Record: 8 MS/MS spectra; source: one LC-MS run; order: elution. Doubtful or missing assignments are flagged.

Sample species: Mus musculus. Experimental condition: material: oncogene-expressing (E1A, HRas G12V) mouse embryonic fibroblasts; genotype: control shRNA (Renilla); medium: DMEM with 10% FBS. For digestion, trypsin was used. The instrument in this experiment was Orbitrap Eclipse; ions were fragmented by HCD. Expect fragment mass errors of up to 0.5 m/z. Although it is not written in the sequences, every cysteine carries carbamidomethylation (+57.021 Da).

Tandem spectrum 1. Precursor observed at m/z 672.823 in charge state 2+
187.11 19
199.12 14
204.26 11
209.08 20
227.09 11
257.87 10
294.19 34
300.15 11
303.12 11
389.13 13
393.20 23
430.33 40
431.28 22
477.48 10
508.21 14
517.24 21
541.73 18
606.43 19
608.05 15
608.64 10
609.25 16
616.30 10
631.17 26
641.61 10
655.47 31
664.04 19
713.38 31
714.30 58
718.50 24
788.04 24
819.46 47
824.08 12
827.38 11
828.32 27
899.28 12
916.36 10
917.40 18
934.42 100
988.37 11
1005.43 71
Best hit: EPLADTSNNQQK (prob. 99%)
Mods: none; Calculated monoisotopic mass: 1343.6317 Da; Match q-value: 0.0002
Fragment matches: y4 at 517.24; y5 at 631.17; y7 at 819.46; y8 at 934.42; y9 at 1005.43; b2 at 227.09; b7 at 714.30; b8 at 828.32; y8-18 at 916.36; y8-17 at 917.40; y9-17 at 988.37; b2-18 at 209.08; b4-18 at 393.20; b5-18 at 508.21; b6-18 at 609.25; a2 at 199.12; precursor-18^2 at 664.04

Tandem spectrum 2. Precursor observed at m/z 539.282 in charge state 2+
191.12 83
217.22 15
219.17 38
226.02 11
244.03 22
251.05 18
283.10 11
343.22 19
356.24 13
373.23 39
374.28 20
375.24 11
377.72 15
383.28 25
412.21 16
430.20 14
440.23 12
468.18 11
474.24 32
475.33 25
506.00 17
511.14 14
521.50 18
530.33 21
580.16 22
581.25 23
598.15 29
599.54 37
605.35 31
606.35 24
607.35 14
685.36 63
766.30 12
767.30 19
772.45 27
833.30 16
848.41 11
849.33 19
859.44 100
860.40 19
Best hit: AFSSPELQAK (prob. 90%)
Mods: none; Calculated monoisotopic mass: 1076.5502 Da; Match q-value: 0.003
Fragment matches: y6 at 685.36; y6^2 at 343.22; y7 at 772.45; y8 at 859.44; y8^2 at 430.20; b2 at 219.17; a2 at 191.12; precursor-18^2 at 530.33

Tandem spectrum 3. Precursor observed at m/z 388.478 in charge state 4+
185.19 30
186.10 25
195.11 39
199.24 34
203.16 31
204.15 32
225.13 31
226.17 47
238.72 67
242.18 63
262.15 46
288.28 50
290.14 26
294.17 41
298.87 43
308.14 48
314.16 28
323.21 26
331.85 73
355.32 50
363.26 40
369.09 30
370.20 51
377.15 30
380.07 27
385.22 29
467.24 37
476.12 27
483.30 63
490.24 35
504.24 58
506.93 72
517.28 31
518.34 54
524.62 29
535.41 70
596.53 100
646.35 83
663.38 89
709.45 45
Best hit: IGHPVPQIILNHGR (prob. 99%)
Mods: none; Calculated monoisotopic mass: 1549.8841 Da; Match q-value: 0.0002
Fragment matches: y3 at 369.09; y4 at 483.30; y5 at 596.53; y6 at 709.45; y8^2 at 476.12; y9^2 at 524.62; b3 at 308.14; b4^2 at 203.16; b5 at 504.24; b3-18 at 290.14

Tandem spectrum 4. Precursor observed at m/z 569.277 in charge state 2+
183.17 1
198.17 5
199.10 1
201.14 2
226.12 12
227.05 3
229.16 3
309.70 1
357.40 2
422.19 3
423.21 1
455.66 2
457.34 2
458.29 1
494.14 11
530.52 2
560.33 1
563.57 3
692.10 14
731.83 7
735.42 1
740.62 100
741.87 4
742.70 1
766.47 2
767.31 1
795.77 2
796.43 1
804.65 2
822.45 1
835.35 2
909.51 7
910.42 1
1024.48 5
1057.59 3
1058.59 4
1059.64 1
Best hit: LDSSCLESVK (prob. 90%)
Mods: only the fixed ones; Calculated monoisotopic mass: 1136.5383 Da; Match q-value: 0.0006
Fragment matches: y8 at 909.51; y9 at 1024.48; a2 at 201.14; y8 13C at 910.42

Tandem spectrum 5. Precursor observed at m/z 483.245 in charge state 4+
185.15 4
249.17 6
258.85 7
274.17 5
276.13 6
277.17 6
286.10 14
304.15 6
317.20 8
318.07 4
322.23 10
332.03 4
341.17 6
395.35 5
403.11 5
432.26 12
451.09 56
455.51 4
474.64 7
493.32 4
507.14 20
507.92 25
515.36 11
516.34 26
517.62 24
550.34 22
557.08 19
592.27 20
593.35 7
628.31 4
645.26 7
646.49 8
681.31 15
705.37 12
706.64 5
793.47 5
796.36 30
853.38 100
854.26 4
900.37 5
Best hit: AHREDYQLVILCDAAR (prob. 90%)
Mods: only the fixed ones; Calculated monoisotopic mass: 1928.9527 Da; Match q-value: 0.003
Fragment matches: y3 at 317.20; y4 at 432.26; y5 at 592.27; y6 at 705.37; b7 at 900.37; b7^2 at 451.09; b9^2 at 557.08; b8^2 or y9-18^2 at 507.14; y5 13C at 593.35

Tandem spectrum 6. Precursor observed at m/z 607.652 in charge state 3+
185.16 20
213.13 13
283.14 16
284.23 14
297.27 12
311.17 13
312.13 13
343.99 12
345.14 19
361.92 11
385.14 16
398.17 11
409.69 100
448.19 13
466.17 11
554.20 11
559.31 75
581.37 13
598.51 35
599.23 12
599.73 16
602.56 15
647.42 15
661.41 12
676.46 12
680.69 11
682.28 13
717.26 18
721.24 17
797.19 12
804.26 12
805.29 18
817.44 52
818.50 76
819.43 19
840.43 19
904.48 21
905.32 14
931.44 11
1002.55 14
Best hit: SVSALGSCGPRIAVSGFR (prob. 65%); alternatively AASDIAMTELPPTHPIR as its M+1 isotope (prob. 10%)
Fragment matches (best match): y4 at 466.17; y5^2 at 283.14; y9 at 1002.55; y13^2 at 682.28; y16^2 at 817.44; b4 at 345.14; y4-18 at 448.19

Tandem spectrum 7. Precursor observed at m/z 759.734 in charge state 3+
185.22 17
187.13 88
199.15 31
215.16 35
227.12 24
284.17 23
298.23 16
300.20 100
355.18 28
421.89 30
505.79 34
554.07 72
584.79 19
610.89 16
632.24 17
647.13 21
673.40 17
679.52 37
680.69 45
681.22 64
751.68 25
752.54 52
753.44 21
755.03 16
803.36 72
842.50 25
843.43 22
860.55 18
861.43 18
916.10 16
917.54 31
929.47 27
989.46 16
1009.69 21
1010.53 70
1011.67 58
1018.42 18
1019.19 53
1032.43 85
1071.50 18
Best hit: TLSGAQDPFPGPVPAPLEEARK (prob. 90%)
Mods: none; Calculated monoisotopic mass: 2276.1801 Da; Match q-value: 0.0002
Fragment matches: y7 at 842.50; y9 at 1010.53; y9^2 at 505.79; y13^2 at 681.22; y15^2 at 803.36; y16^2 at 860.55; y20^2 at 1032.43; b2 at 215.16; b7 at 673.40; b9 at 917.54; b11 at 1071.50; b12^2 at 584.79; b3-18 at 284.17; a2 at 187.13; y7^2 or y12^3 at 421.89; y5 or y12^2 at 632.24

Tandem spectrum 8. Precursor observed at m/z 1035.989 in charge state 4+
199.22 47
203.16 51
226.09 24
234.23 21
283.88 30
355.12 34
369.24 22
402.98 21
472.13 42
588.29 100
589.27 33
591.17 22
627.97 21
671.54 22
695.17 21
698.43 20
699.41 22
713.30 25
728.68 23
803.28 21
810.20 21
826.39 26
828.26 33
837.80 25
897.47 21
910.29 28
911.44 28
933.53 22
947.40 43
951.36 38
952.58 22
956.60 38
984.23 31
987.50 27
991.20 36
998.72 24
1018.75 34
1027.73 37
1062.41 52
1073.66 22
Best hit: VVTSPDVQTSEAQPQEGEDGLGSANLVEQLDTEEPEQSK (prob. 60%)
Fragment matches: y2 at 234.23; y5 at 588.29; y8 at 947.40; y9 at 1062.41; y18^2 at 987.50; b2 at 199.22; b7 at 698.43; b8 at 826.39; b20^2 at 1027.73; b4-18 at 369.24; y5 13C at 589.27